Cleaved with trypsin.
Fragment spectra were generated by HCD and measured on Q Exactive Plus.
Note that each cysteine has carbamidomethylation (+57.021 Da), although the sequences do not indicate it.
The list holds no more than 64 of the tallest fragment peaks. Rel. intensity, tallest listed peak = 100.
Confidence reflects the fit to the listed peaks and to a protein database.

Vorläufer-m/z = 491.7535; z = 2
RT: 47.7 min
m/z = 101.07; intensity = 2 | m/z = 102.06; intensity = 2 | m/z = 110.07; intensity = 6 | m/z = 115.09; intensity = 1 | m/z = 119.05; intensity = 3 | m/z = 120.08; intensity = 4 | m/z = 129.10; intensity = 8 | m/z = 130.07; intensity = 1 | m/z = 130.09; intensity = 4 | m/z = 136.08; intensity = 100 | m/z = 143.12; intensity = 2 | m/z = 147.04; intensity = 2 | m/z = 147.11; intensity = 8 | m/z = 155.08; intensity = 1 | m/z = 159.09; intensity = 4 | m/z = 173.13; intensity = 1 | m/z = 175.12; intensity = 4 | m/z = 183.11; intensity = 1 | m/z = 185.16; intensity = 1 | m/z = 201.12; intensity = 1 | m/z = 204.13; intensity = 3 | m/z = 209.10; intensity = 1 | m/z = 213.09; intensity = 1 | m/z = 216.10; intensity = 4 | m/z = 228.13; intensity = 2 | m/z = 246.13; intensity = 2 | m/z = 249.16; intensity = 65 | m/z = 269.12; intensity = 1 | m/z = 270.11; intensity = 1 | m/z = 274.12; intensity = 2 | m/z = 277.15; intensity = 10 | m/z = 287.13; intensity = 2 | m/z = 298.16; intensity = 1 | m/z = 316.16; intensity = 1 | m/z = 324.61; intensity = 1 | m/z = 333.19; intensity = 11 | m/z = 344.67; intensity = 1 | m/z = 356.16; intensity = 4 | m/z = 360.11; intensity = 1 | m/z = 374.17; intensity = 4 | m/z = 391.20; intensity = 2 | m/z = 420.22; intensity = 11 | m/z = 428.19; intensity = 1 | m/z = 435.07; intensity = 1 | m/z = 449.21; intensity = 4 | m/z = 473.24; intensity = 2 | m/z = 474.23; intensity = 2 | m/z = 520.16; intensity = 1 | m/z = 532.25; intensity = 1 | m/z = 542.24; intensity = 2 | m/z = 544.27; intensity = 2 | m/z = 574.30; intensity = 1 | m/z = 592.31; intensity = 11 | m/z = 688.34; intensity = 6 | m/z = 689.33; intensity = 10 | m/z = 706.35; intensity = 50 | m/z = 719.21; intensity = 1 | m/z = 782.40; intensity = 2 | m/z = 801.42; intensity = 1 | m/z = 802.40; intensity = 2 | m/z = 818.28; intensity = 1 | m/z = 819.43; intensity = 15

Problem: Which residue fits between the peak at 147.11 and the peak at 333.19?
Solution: Here the gap is 186.08, a match for tryptophan (W) with its residue mass of 186.08.

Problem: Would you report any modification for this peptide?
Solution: No modification to report.

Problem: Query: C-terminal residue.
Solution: K, that is, lysine.

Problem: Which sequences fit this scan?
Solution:
1. YLNTASWK | 99%

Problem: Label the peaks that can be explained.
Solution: 147.11 [y1+] | 333.19 [y2+] | 420.22 [y3+] | 592.31 [y5+] | 706.35 [y6+] | 819.43 [y7+] | 277.15 [b2+] | 391.20 [b3+] | 129.10 [y1-H2O+] | 130.09 [y1-NH3+] | 316.16 [y2-NH3+] | 574.30 [y5-H2O+] | 688.34 [y6-H2O+] | 689.33 [y6-NH3+] | 344.67 [y6-H2O++] | 801.42 [y7-H2O+] | 802.40 [y7-NH3+] | 474.23 [b4-H2O+] | 249.16 [a2+] | 216.10 [internal NT] | 228.13 [internal LN] | 246.13 [internal SW-CO] | 269.12 [internal NTA-H2O] | 274.12 [internal SW] | 287.13 [internal NTA] | 374.17 [internal NTAS] | 136.08 [imm Y] | 159.09 [imm W]